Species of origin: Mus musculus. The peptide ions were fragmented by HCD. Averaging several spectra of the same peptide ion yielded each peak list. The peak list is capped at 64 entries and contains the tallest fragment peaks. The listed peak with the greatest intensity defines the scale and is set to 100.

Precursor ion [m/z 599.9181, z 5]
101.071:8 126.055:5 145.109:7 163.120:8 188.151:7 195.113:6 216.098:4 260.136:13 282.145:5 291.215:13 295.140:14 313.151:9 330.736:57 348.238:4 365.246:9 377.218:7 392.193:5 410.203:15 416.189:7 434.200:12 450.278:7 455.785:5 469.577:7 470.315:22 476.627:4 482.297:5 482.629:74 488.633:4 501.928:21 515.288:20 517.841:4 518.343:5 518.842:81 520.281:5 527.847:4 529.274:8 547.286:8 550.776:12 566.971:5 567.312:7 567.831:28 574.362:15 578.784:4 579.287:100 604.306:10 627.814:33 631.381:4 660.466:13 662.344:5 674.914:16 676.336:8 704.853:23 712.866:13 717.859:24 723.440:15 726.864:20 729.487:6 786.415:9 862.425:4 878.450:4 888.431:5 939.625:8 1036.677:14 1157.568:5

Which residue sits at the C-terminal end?
Lysine, symbol K.

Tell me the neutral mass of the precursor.
2994.554 Da, where the mass equals 5 times (m/z − 1.00728).

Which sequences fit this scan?
[iTRAQ4plex]-DSSLGPGRGEGPPTPPSQPPLS[Phospho]PK[iTRAQ4plex]K[iTRAQ4plex]
Confidence: 0.99

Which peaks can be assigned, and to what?
101.071 [immonium Q] | 145.109 [tag ion] | 195.113 [int PP] | 216.098 [int SQ] | 260.136 [b1] | 282.145 [int PPS] | 291.215 [y1] | 295.140 [int PSQ-H2O] | 313.151 [int PSQ] | 330.736 [y3²⁺] | 365.246 [y4-H3PO4²⁺] | 410.203 [int PPSQ] | 416.189 [b3-H2O] | 434.200 [b3] | 470.315 [y6-H3PO4²⁺] | 515.288 [y11³⁺] | 518.842 [y7-H3PO4²⁺] | 529.274 [b4-H2O] | 547.286 [b4] | 550.776 [b10²⁺] | 567.831 [y7²⁺] | 579.287 [b11²⁺] | 604.306 [b5] | 627.814 [b12²⁺] | 660.466 [y3] | 674.914 [y10-H3PO4²⁺] | 676.336 [b13²⁺] | 717.859 [b14-H2O²⁺] | 723.440 [y11-H3PO4²⁺] | 726.864 [b14²⁺] | 729.487 [y4-H3PO4] | 939.625 [y6-H3PO4] | 1036.677 [y7-H3PO4] | 1157.568 [b11]